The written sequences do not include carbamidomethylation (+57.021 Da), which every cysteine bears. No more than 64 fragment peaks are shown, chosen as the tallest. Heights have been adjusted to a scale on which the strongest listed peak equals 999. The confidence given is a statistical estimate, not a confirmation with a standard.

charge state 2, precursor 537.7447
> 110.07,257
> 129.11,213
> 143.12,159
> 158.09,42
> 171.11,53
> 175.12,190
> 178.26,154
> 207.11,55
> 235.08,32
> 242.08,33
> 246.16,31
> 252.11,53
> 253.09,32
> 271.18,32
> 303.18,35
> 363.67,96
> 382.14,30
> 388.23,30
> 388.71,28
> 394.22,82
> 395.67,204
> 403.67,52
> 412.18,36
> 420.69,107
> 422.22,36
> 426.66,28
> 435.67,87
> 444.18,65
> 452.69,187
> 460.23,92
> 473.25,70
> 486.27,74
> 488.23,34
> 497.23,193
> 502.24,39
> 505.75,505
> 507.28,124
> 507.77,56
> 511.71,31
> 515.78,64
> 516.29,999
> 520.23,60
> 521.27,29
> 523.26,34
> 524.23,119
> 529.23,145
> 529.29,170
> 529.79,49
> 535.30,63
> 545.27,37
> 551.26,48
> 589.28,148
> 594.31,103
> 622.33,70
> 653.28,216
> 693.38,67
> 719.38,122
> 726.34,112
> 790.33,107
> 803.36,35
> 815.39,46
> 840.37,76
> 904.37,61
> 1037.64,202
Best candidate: GLNHEM[+15.9949]MAR (prob. 0.55); GLNHEMM[+15.9949]AR (prob. 0.40)
Taxon: Rhizobium etli
Observed mass: 1073.475 Da
Explained peaks for the first candidate: parent-CH4SO++ at 505.75, imm H at 110.07, y5 at 653.28, y6++ at 395.67, y1 at 175.12, y7++ at 452.69, a2 at 143.12, y5-CH4SO at 589.28, parent-NH3++ at 529.23, y4 at 524.23, y6-CH4SO at 726.34, y7-CH4SO++ at 420.69, y6 at 790.33, y6-CH4SO++ at 363.67, y4-CH4SO at 460.23, a4 at 394.22, y7-NH3++ at 444.18, y7 at 904.37, b2 at 171.11, b5 at 551.26, y1-NH3 at 158.09, b4 at 422.22, a5 at 523.26, y2 at 246.16

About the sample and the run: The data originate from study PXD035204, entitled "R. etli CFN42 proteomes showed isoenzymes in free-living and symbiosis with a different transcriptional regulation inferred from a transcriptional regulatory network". Derived from Rhizobium etli CFN 42. Experimental condition: strain: CFN42; material: free-living cells; setting: free-living culture; time: 6 h growth; medium: minimal medium with ammonium chloride and succinate. The peptides result from digestion with trypsin. Fragmentation by HCD; spectra measured on LTQ.